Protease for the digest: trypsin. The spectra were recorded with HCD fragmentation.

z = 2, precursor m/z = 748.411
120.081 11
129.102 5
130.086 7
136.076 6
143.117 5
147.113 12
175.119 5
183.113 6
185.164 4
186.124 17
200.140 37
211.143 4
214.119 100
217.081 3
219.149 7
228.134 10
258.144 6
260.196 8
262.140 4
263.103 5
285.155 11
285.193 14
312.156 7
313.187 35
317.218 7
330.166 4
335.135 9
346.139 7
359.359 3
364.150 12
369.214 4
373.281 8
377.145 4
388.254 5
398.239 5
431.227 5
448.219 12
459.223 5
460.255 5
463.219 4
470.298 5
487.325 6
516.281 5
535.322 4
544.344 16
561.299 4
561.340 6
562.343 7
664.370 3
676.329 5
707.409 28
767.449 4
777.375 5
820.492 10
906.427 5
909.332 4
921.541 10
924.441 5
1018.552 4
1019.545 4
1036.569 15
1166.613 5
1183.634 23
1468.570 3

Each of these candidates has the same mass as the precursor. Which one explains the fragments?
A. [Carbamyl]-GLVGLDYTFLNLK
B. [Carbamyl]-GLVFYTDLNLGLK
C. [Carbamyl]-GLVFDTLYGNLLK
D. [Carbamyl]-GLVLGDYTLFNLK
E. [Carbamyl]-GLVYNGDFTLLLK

Answer: C
Matched b and y ions per candidate: 6 for A, 9 for B, 14 for C, 5 for D and 6 for E.

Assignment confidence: very high
Ions assigned:
* 214.119 = b2+
* 200.140 = NL-CO internal
* 313.187 = b3+
* 707.409 = y6+
* 1183.634 = y10+
* 186.124 = a2+
* 544.344 = y5+
* 1036.569 = y9+
* 285.193 = a3+
* 448.219 = LYGN internal
* 364.150 = FDT internal
* 147.113 = y1+
* 285.155 = GNL internal
* 120.081 = imm. F
* 228.134 = NL internal
* 820.492 = y7+
* 921.541 = y8+
* 335.135 = YGN internal
* 373.281 = y3+
* 260.196 = y2+
* 312.156 = DTL-H2O internal
* 130.086 = y1-NH3+
* 346.139 = FDT-H2O internal
* 136.076 = imm. Y
* 487.325 = y4+
* 263.103 = FD internal
* 129.102 = y1-H2O+
* 470.298 = y4-NH3+
* 676.329 = b6+
* 460.255 = b4+
* 398.239 = GNLL internal
* 1166.613 = y10-NH3+
* 1019.545 = y9-NH3+
* 330.166 = DTL internal
* 1018.552 = y9-H2O+
* 463.219 = VFDT internal
* 217.081 = DT internal